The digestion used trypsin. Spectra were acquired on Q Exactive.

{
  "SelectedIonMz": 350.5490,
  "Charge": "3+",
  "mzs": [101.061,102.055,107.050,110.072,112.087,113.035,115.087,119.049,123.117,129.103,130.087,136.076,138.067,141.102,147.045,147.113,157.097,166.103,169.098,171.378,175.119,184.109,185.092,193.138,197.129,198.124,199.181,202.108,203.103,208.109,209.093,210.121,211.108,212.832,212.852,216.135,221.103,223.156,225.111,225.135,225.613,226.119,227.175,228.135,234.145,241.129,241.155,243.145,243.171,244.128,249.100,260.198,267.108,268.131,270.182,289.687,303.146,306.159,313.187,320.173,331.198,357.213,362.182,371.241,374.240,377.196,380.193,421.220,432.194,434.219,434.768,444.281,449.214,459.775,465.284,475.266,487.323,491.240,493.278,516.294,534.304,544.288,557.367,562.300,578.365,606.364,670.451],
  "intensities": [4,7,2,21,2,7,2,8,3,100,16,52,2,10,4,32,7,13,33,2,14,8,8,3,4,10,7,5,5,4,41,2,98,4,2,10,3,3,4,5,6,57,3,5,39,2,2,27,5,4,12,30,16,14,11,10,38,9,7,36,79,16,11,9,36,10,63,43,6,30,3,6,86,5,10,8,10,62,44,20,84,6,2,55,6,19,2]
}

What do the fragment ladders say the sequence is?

For precursor m/z 350.5490 and charge 3+: neutral mass 1048.625 Da.

We read the y series from the C-terminus, starting from water plus a proton (19.018):
y1 147.113: +128.095 = K
y2 234.145: +87.032 = S
y3 331.198: +97.053 = P
y4 444.281: +113.083 = L/I
y5 557.367: +113.086 = L/I
y6 670.451: +113.084 = L/I
Final y -> MH+: 379.18 = residues not identified by this step

b-ion series, N-terminus onward, starting at 1.007 (a proton):
b ion 380.193: +379.186 = residues not identified by this step
b ion 493.278: +113.085 = L/I
b ion 606.364: +113.086 = L/I

Sequence with mass gaps: <gap 379.186>LLLPSK. Leu and Ile weigh the same, so both are written L.

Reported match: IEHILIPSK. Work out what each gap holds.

379.186: IEH, 379.186 by calculation
Its calculated mass is 1048.628 Da, and the precursor gives 1048.625.

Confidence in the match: firm
Peak labels: 102.055 Imm-E, 110.072 Imm-H, 129.103 y1-H2O+, 130.087 y1-NH3+, 147.113 y1+, 157.097 y3-H2O++, 166.103 y3++, 216.135 y2-H2O+, 234.145 y2+, 270.182 y5-H2O++, 313.187 y3-H2O+, 331.198 y3+, 362.182 b3-H2O+, 380.193 b3+, 444.281 y4+, 459.775 y8-H2O++, 465.284 a4+, 475.266 b4-H2O+, 493.278 b4+, 557.367 y5+, 578.365 a5+, 606.364 b5+, 670.451 y6+